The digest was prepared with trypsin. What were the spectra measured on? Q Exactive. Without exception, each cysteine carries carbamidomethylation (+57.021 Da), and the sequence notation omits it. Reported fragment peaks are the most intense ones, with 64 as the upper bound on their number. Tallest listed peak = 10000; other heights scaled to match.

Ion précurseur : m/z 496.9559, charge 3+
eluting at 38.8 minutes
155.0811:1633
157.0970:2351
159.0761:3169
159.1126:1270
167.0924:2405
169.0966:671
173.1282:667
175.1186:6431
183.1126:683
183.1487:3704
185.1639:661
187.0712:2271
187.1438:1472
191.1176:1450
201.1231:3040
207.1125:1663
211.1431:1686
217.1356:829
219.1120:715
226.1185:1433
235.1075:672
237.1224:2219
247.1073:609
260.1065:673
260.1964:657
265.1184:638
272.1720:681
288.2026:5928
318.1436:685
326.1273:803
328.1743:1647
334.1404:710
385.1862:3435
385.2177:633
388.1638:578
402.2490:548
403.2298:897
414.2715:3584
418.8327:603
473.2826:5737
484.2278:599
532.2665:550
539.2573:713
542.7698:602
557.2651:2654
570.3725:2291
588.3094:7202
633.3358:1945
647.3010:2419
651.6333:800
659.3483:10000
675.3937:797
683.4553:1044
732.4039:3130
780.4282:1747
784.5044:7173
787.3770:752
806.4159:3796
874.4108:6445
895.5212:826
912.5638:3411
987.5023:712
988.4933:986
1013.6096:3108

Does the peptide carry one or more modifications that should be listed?
Modifications to report: none.

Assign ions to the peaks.
260.1964 = y2, 159.1126 = y3++, 414.2715 = y4, 570.3725 = y5, 683.4553 = y6, 784.5044 = y7, 912.5638 = y8, 1013.6096 = y9, 157.0970 = b2

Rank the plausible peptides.
VGVGYTQTLRPGIK (confidence 99%)